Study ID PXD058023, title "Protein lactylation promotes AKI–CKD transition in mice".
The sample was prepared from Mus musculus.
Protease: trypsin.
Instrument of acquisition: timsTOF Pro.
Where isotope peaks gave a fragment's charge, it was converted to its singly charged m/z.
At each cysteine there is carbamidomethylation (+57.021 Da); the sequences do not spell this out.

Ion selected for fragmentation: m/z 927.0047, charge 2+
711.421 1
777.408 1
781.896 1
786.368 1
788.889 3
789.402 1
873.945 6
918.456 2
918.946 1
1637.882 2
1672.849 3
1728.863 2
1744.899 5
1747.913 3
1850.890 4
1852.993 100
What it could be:
1. KSPGLKFETFPTSVTK[hydroxyisobutyryl] 35%
Marked peaks: 1637.882 -> y14